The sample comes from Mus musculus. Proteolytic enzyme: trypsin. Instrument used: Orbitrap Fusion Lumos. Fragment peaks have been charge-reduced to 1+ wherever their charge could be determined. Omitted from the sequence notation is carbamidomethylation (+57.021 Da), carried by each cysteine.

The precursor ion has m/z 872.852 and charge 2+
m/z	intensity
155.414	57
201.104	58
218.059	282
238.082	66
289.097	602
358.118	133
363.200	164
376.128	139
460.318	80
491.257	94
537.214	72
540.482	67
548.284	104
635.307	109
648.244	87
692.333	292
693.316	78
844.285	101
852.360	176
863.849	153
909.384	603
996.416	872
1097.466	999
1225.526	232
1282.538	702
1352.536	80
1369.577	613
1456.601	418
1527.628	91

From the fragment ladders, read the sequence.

Precursor m/z = 872.852, charge = 2+, neutral mass = 1743.689 Da.

Take water plus a proton (19.018) as the start and read the y series from the C-terminus:
y(n) 363.200: +344.182 = residues left unassigned
y(n) 491.257: +128.057 = Q
y(n) 548.284: +57.027 = G
y(n) 635.307: +87.023 = S
y(n) 692.333: +57.026 = G
y(n) 852.360: +160.027 = C(+57.02)
y(n) 909.384: +57.024 = G
y(n) 996.416: +87.032 = S
y(n) 1097.466: +101.050 = T
y(n) 1225.526: +128.060 = Q
y(n) 1282.538: +57.012 = G
y(n) 1369.577: +87.039 = S
y(n) 1456.601: +87.024 = S
y(n) 1527.628: +71.027 = A
Spacing between the final y ion and MH+: 217.07 = a gap (could be C(+57.02) + G, in either order)

From the N-terminus, the b series, with one proton (1.007) as its origin:
b2 218.059: +217.052 = a gap (could be C(+57.02) + G, in either order)
b3 289.097: +71.038 = A
b4 376.128: +87.031 = S
b(n) 648.244: +272.116 = residues left unassigned

That gives [217.052 Da]ASSGQTSGCGSGQ[344.182 Da]; these steps do not settle the rest.

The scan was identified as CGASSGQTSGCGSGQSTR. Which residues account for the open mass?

- C[+57.0215]G: calculated 217.052, observed 217.052
- STR: calculated 344.181, observed 344.182
The peptide's calculated mass is 1743.690 Da.

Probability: 99%
Peak assignments: 363.200 -> y3, 491.257 -> y4, 548.284 -> y5, 635.307 -> y6, 692.333 -> y7, 852.360 -> y8, 909.384 -> y9, 996.416 -> y10, 1097.466 -> y11, 1225.526 -> y12, 1282.538 -> y13, 1369.577 -> y14, 1456.601 -> y15, 1527.628 -> y16, 218.059 -> b2, 289.097 -> b3, 376.128 -> b4, 648.244 -> b7, 1352.536 -> y14-NH3, 358.118 -> b4-H2O, 863.849 -> p-H2O^2+